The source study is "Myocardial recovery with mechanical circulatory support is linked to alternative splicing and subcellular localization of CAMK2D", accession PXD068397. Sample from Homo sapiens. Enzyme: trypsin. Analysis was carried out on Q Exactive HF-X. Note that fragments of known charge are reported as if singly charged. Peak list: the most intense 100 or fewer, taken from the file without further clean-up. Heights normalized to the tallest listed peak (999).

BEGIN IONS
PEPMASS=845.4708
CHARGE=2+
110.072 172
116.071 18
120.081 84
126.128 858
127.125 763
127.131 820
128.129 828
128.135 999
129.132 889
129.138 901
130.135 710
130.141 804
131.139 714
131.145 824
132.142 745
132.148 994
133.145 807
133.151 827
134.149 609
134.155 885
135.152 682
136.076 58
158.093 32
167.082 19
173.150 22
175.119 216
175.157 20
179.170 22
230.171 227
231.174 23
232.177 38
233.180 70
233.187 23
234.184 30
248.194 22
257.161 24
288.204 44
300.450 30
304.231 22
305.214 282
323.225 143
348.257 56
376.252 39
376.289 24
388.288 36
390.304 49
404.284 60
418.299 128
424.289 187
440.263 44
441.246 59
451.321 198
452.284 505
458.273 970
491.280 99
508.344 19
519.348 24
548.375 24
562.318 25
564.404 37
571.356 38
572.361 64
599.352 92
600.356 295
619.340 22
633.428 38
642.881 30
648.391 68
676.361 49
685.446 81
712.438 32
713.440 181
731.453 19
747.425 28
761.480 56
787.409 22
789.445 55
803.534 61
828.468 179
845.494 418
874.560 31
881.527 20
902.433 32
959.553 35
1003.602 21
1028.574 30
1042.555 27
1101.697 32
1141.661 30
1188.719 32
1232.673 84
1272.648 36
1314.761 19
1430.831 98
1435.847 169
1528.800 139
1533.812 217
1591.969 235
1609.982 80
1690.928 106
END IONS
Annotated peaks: y1 +R (175.12) | y4 +PSV (458.27) | y9 (1042.56) | y11 +TE (1272.65) | b1 +(tmtpro)-L (418.30) | b2 +T (519.35) | b3 +E (648.39) | b4 +L (761.48) | b5 +L (874.56) | b6 +E (1003.60) | b8 +ND (1232.67) | y1-NH3 (158.09) | y2-NH3 (257.16) | y4-H2O (440.26) | y4-NH3 (441.25) | a1 (390.30) | whole tag (305.21) | reporter ion (126.13) | reporter ion (127.13) | reporter ion (127.13) | reporter ion (128.13) | reporter ion (128.14) | reporter ion (129.13) | reporter ion (129.14) | reporter ion (130.14) | reporter ion (130.14) | reporter ion (131.14) | reporter ion (131.15) | reporter ion (132.14) | reporter ion (132.15) | reporter ion (133.15) | reporter ion (133.15) | reporter ion (134.15) | reporter ion (134.16) | reporter ion (135.15)
Ranking:
1) (tmtpro)-LTELLENDPSVR (high, 99%)
Modifications: a TMTpro tag on the N-terminus
Elemental formula: C67[13C]7H125N17[15N]2O25
Precursor error: +0.1 ppm
Intensity explained: 76%
Bonds covered: 8 of 11
From protein: Proton-coupled zinc antiporter SLC30A9, mitochondrial (SLC30A9, Q6PML9)
Protein positions: 462-473
Species: Homo sapiens
Measured neutral mass: 1688.927 Da
Order taken from the database: N7-D8, P9-V11